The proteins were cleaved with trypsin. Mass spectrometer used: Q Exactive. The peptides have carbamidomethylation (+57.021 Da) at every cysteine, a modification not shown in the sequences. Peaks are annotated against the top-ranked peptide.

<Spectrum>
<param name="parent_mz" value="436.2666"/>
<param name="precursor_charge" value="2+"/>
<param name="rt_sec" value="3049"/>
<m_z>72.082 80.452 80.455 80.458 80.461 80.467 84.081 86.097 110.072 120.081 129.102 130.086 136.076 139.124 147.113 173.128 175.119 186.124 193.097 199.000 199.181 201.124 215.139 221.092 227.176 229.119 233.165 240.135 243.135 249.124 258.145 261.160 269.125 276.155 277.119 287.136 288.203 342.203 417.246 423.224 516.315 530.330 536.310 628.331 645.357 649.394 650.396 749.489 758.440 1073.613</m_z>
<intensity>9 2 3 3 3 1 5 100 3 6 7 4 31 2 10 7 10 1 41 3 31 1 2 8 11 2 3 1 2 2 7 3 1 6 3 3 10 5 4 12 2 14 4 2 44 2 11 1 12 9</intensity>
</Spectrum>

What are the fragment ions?
175.119 [y1 +R]; 417.246 [y3 +IE]; 530.330 [y4 +L]; 645.357 [y5 +D]; 758.440 [y6 +L]; 227.176 [b2 +LL]; 342.203 [b3 +D]; 287.136 [y2-NH3]; 628.331 [y5-NH3]; 199.181 [a2]; 201.124 [LD-CO internal]; 215.139 [IE-CO internal]; 229.119 [LD internal]; 243.135 [IE internal]; 86.097 [Imm-L/I]

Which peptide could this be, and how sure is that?
LLDLIER
ID confidence: 95%

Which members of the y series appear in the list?
y1, y3, y4, y5 and y6.

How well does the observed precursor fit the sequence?
A theoretical m/z of 436.2660 puts the error at +1.4 ppm.